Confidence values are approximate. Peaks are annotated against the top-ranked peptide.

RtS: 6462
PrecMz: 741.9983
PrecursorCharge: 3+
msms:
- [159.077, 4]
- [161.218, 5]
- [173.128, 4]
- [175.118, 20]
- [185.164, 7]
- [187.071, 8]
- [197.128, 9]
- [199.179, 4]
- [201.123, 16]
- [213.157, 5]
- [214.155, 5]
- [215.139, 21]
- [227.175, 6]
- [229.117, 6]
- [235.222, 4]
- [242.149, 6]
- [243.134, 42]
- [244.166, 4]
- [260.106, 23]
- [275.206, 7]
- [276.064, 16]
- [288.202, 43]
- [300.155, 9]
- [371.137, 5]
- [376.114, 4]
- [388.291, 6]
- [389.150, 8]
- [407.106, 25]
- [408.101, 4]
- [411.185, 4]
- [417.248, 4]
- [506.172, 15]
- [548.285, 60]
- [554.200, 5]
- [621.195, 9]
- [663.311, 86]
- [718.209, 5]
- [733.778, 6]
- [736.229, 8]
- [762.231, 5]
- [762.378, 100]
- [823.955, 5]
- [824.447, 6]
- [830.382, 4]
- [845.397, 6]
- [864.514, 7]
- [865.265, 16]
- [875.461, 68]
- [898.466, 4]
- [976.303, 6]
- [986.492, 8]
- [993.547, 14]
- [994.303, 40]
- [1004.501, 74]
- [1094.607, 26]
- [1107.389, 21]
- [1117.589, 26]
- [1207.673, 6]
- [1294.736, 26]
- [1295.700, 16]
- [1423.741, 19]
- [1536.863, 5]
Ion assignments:
175.118: y1 +R
288.202: y2 +I
417.248: y3 +E
548.285: y4 +M
663.311: y5 +D
762.378: y6 +V
875.461: y7 +L
1004.501: y8 +E
1117.589: y9 +L
276.064: b2 +C[Carbamidomethyl]D
407.106: b3 +M
506.172: b4 +V
621.195: b5 +D
736.229: b6 +D
865.265: b7 +E
994.303: b8 +E
1107.389: b9 +L
986.492: y8-H2O
718.209: b6-H2O
976.303: b8-H2O
185.164: internal LV-CO
199.179: internal LL-CO
213.157: internal LV
215.139: internal EL-CO
227.175: internal LL
243.134: internal EL
376.114: internal DME
Top candidate: C[Carbamidomethyl]DMVDDEELLELVDMEIR
Certainty: high
Elemental formula: C91H150N22O36S3 | Calculated mass: 2222.9745 Da | Matched intensity: 71% | Cleavages seen: 16 of 17 | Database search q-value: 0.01 | Precursor neutral mass: 2222.973 Da
Likely interfering peptide: ADLEMQIESLTEELAYLKK (3+, m/z 742.05): b2 187.071, y2 275.206, b3 300.155, y3 388.291, y7 864.514, y9 1094.607

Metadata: The digest was prepared with trypsin. The experiment used Q Exactive HF as its mass spectrometer.